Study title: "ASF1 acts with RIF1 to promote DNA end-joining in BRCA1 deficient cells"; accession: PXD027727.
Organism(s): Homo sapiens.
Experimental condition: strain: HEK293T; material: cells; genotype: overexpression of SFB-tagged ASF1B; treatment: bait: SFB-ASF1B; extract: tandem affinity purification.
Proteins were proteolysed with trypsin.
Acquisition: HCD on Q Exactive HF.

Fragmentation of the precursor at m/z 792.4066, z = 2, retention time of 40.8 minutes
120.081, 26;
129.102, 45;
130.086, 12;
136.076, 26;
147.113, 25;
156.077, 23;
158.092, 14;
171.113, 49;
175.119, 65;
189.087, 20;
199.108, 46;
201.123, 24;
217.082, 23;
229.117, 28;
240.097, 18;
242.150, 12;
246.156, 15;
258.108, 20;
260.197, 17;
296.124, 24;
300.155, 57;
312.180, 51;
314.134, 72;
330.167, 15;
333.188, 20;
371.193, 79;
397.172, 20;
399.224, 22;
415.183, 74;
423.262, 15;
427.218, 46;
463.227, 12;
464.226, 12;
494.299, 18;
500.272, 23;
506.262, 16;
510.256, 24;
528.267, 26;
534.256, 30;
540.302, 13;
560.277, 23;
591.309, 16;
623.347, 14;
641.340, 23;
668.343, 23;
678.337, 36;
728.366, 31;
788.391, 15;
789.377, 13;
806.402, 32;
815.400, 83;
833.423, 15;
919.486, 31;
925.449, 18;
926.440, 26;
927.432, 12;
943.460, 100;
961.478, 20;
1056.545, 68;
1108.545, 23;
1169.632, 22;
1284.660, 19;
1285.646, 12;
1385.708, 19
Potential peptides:
  TPTDLLQSSTLDRH [high, 99%]
Modified residues: none
Chemical formula: C66H110N20O25
Monoisotopic mass: 1582.7951 Da
Precursor mass error: +2.2 ppm
Bonds covered: 9 of 13
Precursor neutral mass: 1582.799 Da
Peak labels: 156.08 y1+, 171.11 a2+, 189.09 internal ST, 199.11 b2+, 201.12 internal DL-CO, 217.08 internal TD, 229.12 internal DL, 242.15 internal LQ, 296.12 internal PTD-H2O, 300.16 b3+, 312.18 y2+, 314.13 internal PTD, 330.17 internal TDL, 397.17 b4-H2O+, 415.18 b4+, 427.22 internal PTDL, 463.23 y8-H2O++, 500.27 a5+, 510.26 b5-H2O+, 528.27 b5+, 540.30 internal PTDLL, 623.35 b6-H2O+, 728.37 y6+, 815.40 y7+, 925.45 b9-H2O+, 926.44 b9-NH3+, 943.46 b9+, 1056.55 y9+, 1169.63 y10+, 1284.66 y11+, 1385.71 y12+